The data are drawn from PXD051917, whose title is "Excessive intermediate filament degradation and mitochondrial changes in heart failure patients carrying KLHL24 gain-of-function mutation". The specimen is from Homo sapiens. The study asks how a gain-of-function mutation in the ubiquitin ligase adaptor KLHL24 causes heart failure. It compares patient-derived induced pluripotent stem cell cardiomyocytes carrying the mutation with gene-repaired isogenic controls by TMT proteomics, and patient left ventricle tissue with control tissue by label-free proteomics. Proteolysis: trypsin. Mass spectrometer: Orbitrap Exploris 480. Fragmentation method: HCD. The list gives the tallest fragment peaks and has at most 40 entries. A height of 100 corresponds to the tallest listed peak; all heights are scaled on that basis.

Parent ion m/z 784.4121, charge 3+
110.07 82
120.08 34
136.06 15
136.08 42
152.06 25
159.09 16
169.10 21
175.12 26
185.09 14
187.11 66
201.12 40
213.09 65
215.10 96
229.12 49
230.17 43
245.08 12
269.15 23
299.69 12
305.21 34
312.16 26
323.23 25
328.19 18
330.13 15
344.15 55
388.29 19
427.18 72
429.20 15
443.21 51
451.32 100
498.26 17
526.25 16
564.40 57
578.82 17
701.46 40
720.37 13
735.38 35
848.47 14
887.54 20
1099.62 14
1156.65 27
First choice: VDIDVPDVDVQGPDWHLK[+304.2071]
Probability: 0.99
Modified residues: a TMTpro tag on K18
Calculated mass: 2350.2130 Da
Matched intensity: 73%
Bond coverage: 9 of 17
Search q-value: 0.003
Protein: Neuroblast differentiation-associated protein AHNAK (AHNAK, Q09666)
Measured neutral mass: 2350.214 Da
Residues whose order the peaks leave open: V1-D2, V5-Q11, P13-D14
Peak annotations: [(451.32, "y(1)"), (215.10, "b(2)"), (110.07, "imm(H)"), (427.18, "int(DVPD)"), (187.11, "a(2)"), (213.09, "int(PD)"), (564.40, "y(2)"), (344.15, "int(DID)"), (443.21, "b(4)"), (229.12, "int(DI)"), (201.12, "int(DI-CO)"), (701.46, "y(3)"), (305.21, "tag ion"), (1156.65, "y(7)"), (312.16, "int(DVP)"), (887.54, "y(4)"), (328.19, "b(3)"), (578.82, "y(7) 2+"), (159.09, "imm(W)"), (526.25, "int(PDVDV)"), (429.20, "int(DVDV)"), (330.13, "int(DVD)"), (185.09, "int(PD-CO)"), (1099.62, "y(6)")]